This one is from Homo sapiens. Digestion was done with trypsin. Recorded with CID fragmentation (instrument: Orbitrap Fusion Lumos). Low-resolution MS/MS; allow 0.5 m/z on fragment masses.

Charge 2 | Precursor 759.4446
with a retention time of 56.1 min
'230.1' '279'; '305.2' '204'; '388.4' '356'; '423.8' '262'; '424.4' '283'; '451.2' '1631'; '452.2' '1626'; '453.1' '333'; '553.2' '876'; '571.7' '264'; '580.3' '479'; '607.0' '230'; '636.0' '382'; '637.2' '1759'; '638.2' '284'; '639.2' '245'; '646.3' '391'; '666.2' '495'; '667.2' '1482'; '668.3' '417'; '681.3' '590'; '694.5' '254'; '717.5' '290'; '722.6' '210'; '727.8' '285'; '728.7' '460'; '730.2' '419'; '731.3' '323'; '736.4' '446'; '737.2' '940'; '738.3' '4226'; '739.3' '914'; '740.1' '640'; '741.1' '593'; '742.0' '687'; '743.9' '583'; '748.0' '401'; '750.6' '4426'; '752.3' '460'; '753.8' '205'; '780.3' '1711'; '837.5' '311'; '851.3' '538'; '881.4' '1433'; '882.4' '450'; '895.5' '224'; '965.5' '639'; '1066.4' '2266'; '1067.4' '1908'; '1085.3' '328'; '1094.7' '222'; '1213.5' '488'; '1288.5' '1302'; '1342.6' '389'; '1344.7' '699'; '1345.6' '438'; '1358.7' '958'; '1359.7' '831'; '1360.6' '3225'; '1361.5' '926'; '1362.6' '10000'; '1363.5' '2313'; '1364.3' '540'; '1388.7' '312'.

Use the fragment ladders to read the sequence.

A neutral mass of 1516.875 Da follows from the precursor at m/z 759.4446 with charge 2+.

For the y series, read from the C-terminus and start from water plus a proton (19.018):
y1 451.2: +432.2 = K(+304.21)
y2 580.3: +129.1 = E
y3 637.2: +56.9 = G
y4 738.3: +101.1 = T
y5 851.3: +113.0 = L/I
y6 965.5: +114.2 = N
y7 1066.4: +100.9 = T
From the final y ion to the full peptide (MH+): 451.5 = F with the terminal +304.21

b ladder, read from the N-terminal end, beginning with a proton (1.007):
b1 452.2: +451.2 = F with the terminal +304.21
b2 553.2: +101.0 = T
b3 667.2: +114.0 = N
b4 780.3: +113.1 = L/I
b5 881.4: +101.1 = T
The gap from the last b ion to the whole peptide (MH+, less water) is 618.5, which corresponds to a gap that fits K(+304.21) + W (order open)

The peptide assignment is (tmtpro)-FTNITGEK(tmtpro), for which the calculated mass is 1516.875 Da. The steps do not tell L from I, so the letters chosen there are not shown by the ladders.

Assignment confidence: 99%
Peaks accounted for: 451.2 y(1), 580.3 y(2), 637.2 y(3), 738.3 y(4), 851.3 y(5), 965.5 y(6), 1066.4 y(7), 452.2 b(1), 553.2 b(2), 667.2 b(3), 780.3 b(4), 881.4 b(5), 752.3 a(4), 750.6 prec-H2O^2+, 453.1 b(1) isotope, 638.2 y(3) isotope, 668.3 b(3) isotope, 739.3 y(4) isotope, 882.4 b(5) isotope